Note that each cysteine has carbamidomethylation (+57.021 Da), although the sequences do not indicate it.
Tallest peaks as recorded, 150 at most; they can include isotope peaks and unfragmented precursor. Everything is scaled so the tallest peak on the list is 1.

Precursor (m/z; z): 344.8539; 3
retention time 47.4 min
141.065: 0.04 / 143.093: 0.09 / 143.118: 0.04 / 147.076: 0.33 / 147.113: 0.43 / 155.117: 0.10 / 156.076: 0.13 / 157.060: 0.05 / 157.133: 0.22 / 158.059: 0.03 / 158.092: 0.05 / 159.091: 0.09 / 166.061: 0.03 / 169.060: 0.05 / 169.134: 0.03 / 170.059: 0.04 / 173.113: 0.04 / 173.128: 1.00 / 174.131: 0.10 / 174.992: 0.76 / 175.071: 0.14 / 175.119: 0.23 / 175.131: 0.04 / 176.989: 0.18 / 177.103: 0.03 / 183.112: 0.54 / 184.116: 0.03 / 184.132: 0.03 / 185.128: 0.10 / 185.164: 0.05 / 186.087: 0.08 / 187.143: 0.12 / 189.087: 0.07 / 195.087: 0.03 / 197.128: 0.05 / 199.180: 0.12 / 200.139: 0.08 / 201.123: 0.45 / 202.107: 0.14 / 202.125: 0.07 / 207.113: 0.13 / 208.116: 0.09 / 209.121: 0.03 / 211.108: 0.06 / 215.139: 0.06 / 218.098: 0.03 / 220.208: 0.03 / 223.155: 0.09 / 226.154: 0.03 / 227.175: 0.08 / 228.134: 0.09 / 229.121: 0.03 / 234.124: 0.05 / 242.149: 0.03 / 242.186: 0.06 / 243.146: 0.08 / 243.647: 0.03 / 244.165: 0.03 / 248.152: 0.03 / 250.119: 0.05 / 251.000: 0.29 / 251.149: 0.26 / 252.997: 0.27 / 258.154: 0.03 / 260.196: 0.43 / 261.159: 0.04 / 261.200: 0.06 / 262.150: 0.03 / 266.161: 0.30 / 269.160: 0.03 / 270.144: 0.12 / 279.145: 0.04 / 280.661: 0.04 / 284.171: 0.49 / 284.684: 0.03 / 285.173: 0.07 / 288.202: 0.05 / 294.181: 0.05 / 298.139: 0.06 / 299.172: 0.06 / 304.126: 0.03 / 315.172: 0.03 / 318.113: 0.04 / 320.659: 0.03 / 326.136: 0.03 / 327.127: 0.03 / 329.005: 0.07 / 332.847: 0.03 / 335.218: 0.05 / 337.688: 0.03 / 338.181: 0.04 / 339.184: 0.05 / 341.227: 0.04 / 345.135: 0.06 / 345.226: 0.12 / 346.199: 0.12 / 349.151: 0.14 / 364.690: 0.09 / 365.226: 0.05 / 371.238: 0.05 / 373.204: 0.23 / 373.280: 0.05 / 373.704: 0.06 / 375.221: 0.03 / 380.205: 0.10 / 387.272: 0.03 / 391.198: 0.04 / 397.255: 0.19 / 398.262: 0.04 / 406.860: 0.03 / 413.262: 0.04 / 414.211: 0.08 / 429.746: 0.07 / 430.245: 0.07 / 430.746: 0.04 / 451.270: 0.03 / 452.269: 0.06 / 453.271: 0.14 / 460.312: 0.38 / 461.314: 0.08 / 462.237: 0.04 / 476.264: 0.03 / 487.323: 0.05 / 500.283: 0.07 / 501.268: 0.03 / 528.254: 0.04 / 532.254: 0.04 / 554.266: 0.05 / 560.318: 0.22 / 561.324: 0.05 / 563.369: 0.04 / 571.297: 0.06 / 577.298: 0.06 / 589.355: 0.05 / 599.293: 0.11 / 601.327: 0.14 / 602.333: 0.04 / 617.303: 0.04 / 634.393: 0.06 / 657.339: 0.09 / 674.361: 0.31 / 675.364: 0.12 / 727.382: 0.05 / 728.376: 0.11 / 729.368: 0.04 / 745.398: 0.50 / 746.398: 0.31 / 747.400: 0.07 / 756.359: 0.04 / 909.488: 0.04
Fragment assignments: 147.076 = a2, 147.113 = y1, 157.060 = b2-H2O, 175.071 = b2, 266.161 = y2-H2O, 270.144 = b3-H2O, 280.661 = y4^2, 284.171 = y2, 285.173 = y2 13C, 299.172 = internal LAN, 337.688 = y5^2, 349.151 = internal ANY, 364.690 = y6-NH3^2, 373.204 = y6^2, 373.704 = y6^2 13C, 391.198 = internal NYL, 397.255 = y3, 398.262 = y3 13C, 414.211 = internal YLH, 429.746 = y7^2, 430.245 = y7^2 13C, 430.746 = y7^2 13C2, 462.237 = internal LANY, 528.254 = internal NYLH, 560.318 = y4, 561.324 = y4 13C, 657.339 = y5-NH3, 674.361 = y5, 675.364 = y5 13C, 728.376 = y6-NH3, 745.398 = y6, 746.398 = y6 13C, 747.400 = y6 13C2
Rank 1: SSLANYLHK
Probability correct: 99%
Molecular formula: C46H73N13O14
Monoisotopic mass: 1031.5400 Da
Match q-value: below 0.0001
Protein: Methyl-CpG-binding domain protein 4 (MBD4, O95243)
Location: 122-130
Protein's organism: Homo sapiens

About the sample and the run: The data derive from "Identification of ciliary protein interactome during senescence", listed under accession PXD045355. The sample material stems from Homo sapiens. The sample: strain: RPTEC/TERT1; material: renal proximal tubular epithelial cells; genotype: APEX2 only; extract: streptavidin enrichment of biotinylated proteins. Proteolysis: trypsin. The instrument used was Q Exactive.